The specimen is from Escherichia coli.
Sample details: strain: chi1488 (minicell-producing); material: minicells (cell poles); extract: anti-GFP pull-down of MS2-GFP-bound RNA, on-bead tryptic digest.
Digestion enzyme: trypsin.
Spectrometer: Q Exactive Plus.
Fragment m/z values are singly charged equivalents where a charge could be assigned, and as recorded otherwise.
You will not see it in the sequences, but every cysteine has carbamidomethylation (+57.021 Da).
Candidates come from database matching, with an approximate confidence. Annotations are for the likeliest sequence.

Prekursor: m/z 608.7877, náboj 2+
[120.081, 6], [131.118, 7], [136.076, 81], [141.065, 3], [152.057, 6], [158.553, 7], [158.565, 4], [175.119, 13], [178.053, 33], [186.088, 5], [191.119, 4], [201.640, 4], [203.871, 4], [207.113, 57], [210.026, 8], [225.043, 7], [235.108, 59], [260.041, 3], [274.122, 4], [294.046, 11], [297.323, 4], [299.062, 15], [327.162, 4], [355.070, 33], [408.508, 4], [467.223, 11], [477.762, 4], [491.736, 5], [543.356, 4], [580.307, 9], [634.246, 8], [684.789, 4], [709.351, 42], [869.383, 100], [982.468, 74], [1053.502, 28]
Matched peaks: 869.383 is y6 | 136.076 is imm. Y | 982.468 is y7 | 235.108 is b2 | 207.113 is a2 | 709.351 is y5 | 1053.502 is y8 | 175.119 is y1 | 467.223 is y3 | 580.307 is y4 | 491.736 is y7^2+ | 274.122 is int. LC
Best hit: YALCELYER [0.99]
Mods: only the fixed ones; Chemical formula: C54H81N13O17S; Calculated monoisotopic mass: 1215.5594 Da; Matched intensity: 71%; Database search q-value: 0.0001; From protein: 6-phospho-beta-glucosidase BglA (bglA, Q46829)